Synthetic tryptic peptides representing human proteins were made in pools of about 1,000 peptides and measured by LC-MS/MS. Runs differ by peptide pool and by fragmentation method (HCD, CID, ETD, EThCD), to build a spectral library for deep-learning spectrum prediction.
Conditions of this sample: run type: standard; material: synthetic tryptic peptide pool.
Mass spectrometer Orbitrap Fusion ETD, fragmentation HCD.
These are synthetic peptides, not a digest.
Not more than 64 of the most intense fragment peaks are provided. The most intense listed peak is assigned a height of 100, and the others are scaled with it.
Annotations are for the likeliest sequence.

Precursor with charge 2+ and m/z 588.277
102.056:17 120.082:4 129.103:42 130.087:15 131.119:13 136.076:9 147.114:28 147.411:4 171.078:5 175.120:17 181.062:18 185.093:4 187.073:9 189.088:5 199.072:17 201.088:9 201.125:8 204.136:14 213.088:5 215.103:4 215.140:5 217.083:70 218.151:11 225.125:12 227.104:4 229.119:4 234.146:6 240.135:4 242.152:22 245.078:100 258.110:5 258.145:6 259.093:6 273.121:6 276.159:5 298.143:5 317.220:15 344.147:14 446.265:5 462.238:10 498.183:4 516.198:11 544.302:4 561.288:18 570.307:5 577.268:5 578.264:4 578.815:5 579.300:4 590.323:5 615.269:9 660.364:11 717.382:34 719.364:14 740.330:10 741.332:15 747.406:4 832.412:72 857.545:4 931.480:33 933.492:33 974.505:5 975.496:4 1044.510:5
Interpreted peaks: 147.11: y1 +K; 218.15: y2 +A; 317.22: y3 +V; 446.27: y4 +E; 561.29: y5 +D; 660.36: y6 +V; 717.38: y7 +G; 832.41: y8 +D; 931.48: y9 +V; 245.08: b2 +DE; 344.15: b3 +V; 516.20: b5 +DG; 615.27: b6 +V; 129.10: y1-H2O; 130.09: y1-NH3; 201.13: y2-NH3; 498.18: b5-H2O; 217.08: a2; 215.10: int(VD); 229.12: int(EV); 102.06: E immonium
Top candidate: DEVDGVDEVAK (0.99)
Mods: none
Chemical formula: C48H78N12O22
Calculated mass: 1174.5354 Da
Intensity explained: 60%
Termini: one end was not made by the enzyme